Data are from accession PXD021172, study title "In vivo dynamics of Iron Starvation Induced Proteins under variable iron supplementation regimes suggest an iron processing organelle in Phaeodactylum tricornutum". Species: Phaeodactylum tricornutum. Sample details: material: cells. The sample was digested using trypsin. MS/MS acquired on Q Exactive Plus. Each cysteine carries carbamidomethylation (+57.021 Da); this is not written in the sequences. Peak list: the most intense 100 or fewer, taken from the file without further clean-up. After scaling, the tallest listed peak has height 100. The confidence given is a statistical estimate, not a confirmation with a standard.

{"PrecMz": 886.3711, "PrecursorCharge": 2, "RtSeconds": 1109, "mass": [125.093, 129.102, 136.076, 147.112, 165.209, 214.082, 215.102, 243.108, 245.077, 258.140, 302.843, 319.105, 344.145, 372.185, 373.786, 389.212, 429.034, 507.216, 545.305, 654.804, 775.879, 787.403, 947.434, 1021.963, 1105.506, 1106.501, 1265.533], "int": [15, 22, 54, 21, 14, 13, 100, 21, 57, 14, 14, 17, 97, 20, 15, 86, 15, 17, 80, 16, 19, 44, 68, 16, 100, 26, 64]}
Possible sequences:
- VDEYCGTCGGQGVNQK | 0.99
Modified residues: only the fixed ones; Molecular formula: C70H110N22O28S2; Theoretical neutral mass: 1770.7301 Da; Error: -1.4 ppm; Bonds covered: 9 of 15; Precursor neutral mass: 1770.728 Da; Order taken from the database: V1-D2, G6-T7, G9-Q11, G12-V13, N14-Q15
Peak labels: y1-H2O (129.102), immonium Y (136.076), y1 (147.112), b2 (215.102), int NQ (243.108), int DE (245.077), y2-NH3 (258.140), int CGT (319.105), b3 (344.145), y3-NH3 (372.185), y3 (389.212), b4 (507.216), y5 (545.305), y8 (787.403), y9 (947.434), y11 (1105.506), y11 M+1 (1106.501), y12 (1265.533)